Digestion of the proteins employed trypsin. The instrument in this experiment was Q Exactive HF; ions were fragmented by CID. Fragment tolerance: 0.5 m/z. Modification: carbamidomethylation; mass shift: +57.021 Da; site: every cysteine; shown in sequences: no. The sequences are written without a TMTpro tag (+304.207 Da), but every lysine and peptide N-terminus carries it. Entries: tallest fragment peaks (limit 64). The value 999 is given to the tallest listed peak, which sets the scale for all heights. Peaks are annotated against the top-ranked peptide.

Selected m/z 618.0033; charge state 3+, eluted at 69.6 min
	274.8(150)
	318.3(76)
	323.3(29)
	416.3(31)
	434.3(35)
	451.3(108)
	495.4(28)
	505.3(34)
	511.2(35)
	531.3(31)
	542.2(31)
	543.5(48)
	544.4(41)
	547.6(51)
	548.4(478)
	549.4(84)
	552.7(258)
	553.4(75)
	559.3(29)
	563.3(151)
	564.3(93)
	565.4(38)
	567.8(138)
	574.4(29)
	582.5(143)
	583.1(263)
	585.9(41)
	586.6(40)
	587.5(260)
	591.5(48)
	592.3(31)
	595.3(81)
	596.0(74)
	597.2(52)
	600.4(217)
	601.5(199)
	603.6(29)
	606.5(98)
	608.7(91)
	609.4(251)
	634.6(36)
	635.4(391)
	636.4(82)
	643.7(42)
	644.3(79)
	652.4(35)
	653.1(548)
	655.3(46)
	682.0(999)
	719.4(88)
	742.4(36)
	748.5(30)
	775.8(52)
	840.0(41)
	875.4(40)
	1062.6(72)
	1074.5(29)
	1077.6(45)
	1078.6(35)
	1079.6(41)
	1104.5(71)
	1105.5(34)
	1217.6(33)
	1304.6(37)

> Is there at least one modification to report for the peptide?
Nope.

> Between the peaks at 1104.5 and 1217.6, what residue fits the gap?
The gap equals 113.1 and corresponds to leucine or isoleucine (L/I), which has a residue mass of 113.1.

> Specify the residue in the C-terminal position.
Lysine, written K.

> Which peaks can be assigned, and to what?
| m/z | ion |
|---|---|
| 451.3 | y1+ |
| 548.4 | y2+ |
| 274.8 | y2++ |
| 635.4 | y3+ |
| 318.3 | y3++ |
| 748.5 | y4+ |
| 563.3 | b2+ |
| 875.4 | b5+ |
| 495.4 | b6++ |
| 1104.5 | b7+ |
| 552.7 | b7++ |
| 1217.6 | b8+ |
| 609.4 | b8++ |
| 1304.6 | b9+ |
| 653.1 | b9++ |
| 600.4 | b8-H2O++ |
| 719.4 | a4+ |
| 549.4 | y2+ 13C |
| 636.4 | y3+ 13C |
| 1105.5 | b7+ 13C |

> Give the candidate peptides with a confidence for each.
EEPSQNDISPK
Match probability: 99%

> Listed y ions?
y1, y2, y3 and y4.

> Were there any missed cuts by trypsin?
Zero missed sites.

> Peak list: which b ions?
b2, b5, b6, b7, b8 and b9.

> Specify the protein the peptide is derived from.
Nucleolar RNA helicase 2 (DDX21, Q9NR30), residues 81 to 91.